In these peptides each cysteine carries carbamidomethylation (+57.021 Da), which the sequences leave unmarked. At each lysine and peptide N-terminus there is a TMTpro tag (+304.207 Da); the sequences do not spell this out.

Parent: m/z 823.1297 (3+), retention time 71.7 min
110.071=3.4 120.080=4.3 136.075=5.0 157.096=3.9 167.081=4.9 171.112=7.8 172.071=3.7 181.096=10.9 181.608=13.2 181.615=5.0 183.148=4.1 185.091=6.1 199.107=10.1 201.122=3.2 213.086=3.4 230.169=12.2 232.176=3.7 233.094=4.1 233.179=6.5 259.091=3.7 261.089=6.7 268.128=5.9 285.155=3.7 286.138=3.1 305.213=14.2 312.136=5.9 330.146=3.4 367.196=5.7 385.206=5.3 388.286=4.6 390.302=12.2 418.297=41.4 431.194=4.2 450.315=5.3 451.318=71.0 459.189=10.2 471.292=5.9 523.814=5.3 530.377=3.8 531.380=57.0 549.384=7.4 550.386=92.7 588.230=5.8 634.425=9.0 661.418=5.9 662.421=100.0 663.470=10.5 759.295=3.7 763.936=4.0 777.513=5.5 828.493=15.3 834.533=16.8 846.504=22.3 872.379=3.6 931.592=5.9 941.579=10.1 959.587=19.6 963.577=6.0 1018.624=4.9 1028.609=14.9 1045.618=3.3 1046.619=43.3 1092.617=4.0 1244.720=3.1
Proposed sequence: ILMPSLSPTMEEGNIVK, 0.99
Precursor error: -2.0 ppm; Bond coverage: 14 of 16; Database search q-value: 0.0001; Protein match: Pyruvate dehydrogenase protein X component, mitochondrial (PDHX, O00330); Protein positions: 59-75; Taxon: Homo sapiens; Stretches of unproven order: P4-S5, P8-T9
Identified fragments:
110.071=3.4[n/a] 120.080=4.3[n/a] 136.075=5.0[n/a] 157.096=3.9[int PS-28] 167.081=4.9[int PS-18] 171.112=7.8[int PT-28] 172.071=3.7[int GN] 181.096=10.9[int PT-18] 181.608=13.2[n/a] 181.615=5.0[n/a] 183.148=4.1[n/a] 185.091=6.1[int PS] 199.107=10.1[int PT] 201.122=3.2[int SL] 213.086=3.4[n/a] 230.169=12.2[n/a] 232.176=3.7[n/a] 233.094=4.1[int TM] 233.179=6.5[n/a] 259.091=3.7[int EE] 261.089=6.7[int ME] 268.128=5.9[int SPT-18] 285.155=3.7[int GNI] 286.138=3.1[int SPT] 305.213=14.2[tag ion] 312.136=5.9[int PTM-18] 330.146=3.4[int PTM] 367.196=5.7[n/a] 385.206=5.3[int PSLS] 388.286=4.6[n/a] 390.302=12.2[a1] 418.297=41.4[b1] 431.194=4.2[n/a] 450.315=5.3[n/a] 451.318=71.0[y1] 459.189=10.2[int PTME] 471.292=5.9[n/a] 523.814=5.3[n/a] 530.377=3.8[n/a] 531.380=57.0[b2] 549.384=7.4[n/a] 550.386=92.7[y2] 588.230=5.8[int PTMEE] 634.425=9.0[a3] 661.418=5.9[n/a] 662.421=100.0[b3] 663.470=10.5[y3] 759.295=3.7[n/a] 763.936=4.0[n/a] 777.513=5.5[y4] 828.493=15.3[b5-18] 834.533=16.8[y5] 846.504=22.3[b5] 872.379=3.6[n/a] 931.592=5.9[a6] 941.579=10.1[b6-18] 959.587=19.6[b6] 963.577=6.0[y6] 1018.624=4.9[a7] 1028.609=14.9[b7-18] 1045.618=3.3[n/a] 1046.619=43.3[b7] 1092.617=4.0[y7] 1244.720=3.1[b9]

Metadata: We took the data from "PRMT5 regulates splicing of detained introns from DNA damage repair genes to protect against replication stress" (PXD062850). Organism: Homo sapiens. Sample conditions: material: Merkel cell carcinoma cells. The sample was digested using trypsin. The instrument in this experiment was Orbitrap Eclipse; ions were fragmented by HCD.